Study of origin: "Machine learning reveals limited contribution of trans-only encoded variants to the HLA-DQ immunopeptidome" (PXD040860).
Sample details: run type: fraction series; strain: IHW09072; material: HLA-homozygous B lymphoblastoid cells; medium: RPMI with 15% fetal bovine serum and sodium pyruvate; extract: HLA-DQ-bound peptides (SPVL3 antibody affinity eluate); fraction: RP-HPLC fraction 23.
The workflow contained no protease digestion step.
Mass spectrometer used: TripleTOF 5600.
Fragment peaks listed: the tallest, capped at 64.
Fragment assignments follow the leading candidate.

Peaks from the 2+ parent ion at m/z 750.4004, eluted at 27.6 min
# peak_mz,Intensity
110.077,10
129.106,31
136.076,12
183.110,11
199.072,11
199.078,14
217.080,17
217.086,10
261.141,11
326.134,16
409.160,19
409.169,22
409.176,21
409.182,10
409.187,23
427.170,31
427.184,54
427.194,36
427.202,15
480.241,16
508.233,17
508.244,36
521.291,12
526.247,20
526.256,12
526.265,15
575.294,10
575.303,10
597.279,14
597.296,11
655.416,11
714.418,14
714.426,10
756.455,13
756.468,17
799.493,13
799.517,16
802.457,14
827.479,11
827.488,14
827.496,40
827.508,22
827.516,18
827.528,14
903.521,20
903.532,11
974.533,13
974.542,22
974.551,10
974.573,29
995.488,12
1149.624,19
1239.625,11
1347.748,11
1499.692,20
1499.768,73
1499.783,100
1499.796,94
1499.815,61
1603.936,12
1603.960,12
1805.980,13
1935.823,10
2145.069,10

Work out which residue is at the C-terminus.
Glutamate [E].

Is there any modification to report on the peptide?
Yes. Present: cyclisation to pyroglutamate on the N-terminus.

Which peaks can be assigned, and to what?
261.141 y(2); 575.303 y(5); 802.457 y(7); 903.521 y(8); 974.551 y(9); 326.134 b(3); 427.184 b(4); 526.247 b(5); 597.296 b(6); 409.169 b(4)-H2O; 508.244 b(5)-H2O; 183.110 a(2); 1499.796 p

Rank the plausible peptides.
1. [-17.0265]-QVDTVATKVKDALE, probability 0.99

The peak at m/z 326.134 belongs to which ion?
m/z 326.134, ion b(3), the first 3 residues (QVD), charge 1+.

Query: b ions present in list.
b3, b4, b5 and b6.

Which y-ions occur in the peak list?
y2, y5, y7, y8 and y9.

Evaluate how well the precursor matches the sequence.
Theoretical m/z 750.4012; mass error -1.1 ppm.